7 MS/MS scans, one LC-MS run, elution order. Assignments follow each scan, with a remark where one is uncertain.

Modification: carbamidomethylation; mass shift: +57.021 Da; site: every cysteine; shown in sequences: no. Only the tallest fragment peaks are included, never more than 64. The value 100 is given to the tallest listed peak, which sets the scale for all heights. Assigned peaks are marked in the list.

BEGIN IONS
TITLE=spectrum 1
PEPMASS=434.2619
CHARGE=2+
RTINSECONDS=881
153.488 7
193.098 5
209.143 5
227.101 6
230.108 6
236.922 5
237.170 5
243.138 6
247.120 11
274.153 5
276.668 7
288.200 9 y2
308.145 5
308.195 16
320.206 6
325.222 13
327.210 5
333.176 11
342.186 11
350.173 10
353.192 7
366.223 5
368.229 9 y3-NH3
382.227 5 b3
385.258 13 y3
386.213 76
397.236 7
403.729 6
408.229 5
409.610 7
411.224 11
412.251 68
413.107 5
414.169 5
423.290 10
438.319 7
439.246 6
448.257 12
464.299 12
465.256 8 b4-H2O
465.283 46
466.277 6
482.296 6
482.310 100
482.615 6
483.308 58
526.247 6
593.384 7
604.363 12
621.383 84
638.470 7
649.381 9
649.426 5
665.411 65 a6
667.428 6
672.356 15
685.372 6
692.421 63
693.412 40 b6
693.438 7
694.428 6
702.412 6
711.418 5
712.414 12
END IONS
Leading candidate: QPRTPIR, 90%
Modified residues: none
Bond coverage: 4 of 6
Protein: 3',5'-cyclic-AMP phosphodiesterase 4A (PDE4A, P27815)

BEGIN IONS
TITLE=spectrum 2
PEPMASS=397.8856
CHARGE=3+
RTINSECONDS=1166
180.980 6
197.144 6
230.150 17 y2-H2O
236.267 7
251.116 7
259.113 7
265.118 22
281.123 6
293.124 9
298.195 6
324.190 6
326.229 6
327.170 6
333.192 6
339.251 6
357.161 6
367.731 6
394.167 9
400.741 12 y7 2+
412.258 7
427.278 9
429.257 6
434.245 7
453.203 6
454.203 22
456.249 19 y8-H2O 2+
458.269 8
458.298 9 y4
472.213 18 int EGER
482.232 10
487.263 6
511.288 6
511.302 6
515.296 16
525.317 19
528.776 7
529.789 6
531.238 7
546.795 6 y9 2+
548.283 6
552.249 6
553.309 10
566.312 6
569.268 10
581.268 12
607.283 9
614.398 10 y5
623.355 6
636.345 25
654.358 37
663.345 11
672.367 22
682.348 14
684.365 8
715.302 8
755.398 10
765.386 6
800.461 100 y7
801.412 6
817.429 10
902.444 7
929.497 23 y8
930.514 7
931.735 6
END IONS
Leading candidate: VYEGERPLTK, 99%
Modified residues: none
Bond coverage: 5 of 9
Protein: Endoplasmic reticulum chaperone BiP (HSPA5, P11021)

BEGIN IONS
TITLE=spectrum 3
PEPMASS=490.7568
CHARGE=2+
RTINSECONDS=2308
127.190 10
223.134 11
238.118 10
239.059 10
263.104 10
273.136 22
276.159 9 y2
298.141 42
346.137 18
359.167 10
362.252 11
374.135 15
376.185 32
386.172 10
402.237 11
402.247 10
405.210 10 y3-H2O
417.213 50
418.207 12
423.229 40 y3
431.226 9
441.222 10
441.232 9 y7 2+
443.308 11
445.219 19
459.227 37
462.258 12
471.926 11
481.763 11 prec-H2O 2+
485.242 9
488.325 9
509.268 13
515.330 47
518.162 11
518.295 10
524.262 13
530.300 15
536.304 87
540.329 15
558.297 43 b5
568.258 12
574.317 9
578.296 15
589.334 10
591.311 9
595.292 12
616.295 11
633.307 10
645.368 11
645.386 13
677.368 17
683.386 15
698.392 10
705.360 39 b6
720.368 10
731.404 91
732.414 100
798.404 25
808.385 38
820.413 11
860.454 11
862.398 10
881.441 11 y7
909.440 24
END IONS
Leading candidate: VTSRNFEK, 50%

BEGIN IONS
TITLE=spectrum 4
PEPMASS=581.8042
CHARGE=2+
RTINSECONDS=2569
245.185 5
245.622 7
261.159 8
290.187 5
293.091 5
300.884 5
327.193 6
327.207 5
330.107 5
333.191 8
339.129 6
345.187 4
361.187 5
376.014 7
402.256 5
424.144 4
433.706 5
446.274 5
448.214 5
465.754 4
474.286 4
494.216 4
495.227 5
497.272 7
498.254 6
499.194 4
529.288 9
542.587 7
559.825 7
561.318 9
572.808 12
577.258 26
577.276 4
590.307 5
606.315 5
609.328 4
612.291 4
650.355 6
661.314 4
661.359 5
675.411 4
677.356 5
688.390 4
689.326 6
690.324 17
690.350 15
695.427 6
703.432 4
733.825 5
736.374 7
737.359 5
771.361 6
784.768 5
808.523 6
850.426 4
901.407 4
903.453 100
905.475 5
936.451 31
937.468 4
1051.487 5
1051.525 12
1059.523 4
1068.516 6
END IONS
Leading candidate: unknown

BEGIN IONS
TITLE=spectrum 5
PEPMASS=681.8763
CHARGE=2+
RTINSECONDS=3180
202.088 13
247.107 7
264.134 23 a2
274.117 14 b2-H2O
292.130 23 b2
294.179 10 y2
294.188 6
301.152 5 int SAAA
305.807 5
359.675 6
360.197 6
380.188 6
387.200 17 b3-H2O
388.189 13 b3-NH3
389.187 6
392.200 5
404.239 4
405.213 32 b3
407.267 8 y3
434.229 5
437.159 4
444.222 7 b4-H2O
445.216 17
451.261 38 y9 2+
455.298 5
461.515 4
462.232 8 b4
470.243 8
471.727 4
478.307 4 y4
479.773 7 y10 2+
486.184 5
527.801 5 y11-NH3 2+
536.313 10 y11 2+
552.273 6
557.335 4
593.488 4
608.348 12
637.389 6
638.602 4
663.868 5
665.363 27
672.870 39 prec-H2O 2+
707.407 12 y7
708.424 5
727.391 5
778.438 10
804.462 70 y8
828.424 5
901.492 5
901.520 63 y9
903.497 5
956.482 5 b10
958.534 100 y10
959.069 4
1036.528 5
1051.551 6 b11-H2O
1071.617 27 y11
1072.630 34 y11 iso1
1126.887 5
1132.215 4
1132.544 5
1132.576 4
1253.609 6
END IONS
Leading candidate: QYIGPPSAAAIFK, 99%
Modified residues: none
Bond coverage: 8 of 12
Protein: Pachytene checkpoint protein 2 homolog (TRIP13, Q15645)

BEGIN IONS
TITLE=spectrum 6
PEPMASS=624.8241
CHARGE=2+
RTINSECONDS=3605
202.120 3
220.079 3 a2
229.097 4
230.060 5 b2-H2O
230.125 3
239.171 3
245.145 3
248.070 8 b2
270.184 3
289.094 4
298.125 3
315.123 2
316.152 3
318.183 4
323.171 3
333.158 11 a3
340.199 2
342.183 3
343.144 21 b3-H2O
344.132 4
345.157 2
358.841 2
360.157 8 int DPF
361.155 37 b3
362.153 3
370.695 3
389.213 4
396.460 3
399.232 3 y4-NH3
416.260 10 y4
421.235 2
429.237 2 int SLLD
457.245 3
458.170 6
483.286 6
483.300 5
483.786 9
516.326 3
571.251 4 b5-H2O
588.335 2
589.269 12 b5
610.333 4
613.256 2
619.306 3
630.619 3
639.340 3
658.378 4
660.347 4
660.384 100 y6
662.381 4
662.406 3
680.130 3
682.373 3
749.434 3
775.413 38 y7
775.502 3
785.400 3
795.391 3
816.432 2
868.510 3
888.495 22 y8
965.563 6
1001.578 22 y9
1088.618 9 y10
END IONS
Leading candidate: CSLLDPFAAVR, 99%
Modified residues: only the fixed ones
Bond coverage: 6 of 10
Protein: Dynein axonemal assembly factor 5 (DNAAF5, Q86Y56)

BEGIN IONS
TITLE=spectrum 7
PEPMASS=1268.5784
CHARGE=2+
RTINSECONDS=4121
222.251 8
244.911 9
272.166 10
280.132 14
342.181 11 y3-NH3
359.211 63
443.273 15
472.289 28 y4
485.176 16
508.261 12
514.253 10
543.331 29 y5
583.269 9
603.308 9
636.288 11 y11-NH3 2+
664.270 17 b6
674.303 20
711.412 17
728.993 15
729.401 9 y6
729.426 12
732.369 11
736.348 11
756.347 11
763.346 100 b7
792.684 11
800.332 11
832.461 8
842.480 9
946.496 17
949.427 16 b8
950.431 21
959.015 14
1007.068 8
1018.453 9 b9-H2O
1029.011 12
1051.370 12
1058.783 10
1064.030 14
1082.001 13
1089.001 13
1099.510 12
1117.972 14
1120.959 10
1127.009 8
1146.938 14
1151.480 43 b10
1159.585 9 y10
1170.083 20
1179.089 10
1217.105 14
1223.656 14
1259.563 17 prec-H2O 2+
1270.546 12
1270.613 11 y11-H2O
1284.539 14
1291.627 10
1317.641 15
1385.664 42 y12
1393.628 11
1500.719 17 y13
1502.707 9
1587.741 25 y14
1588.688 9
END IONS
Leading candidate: GAFCDLVWSDPEDVDTWAISPR, 90%
Modified residues: only the fixed ones
Bond coverage: 9 of 21
Protein: Serine/threonine-protein phosphatase 6 catalytic subunit (PPP6C, O00743)

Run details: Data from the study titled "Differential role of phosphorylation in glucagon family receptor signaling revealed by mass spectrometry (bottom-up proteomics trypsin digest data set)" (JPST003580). Sample from Homo sapiens. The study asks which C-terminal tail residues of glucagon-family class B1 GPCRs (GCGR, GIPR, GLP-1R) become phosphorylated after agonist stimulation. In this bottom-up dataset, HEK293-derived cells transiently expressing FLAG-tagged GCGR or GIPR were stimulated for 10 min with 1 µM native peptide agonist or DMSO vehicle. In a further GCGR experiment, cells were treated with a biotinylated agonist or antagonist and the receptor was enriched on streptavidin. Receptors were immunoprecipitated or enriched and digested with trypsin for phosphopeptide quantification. Digest: trypsin.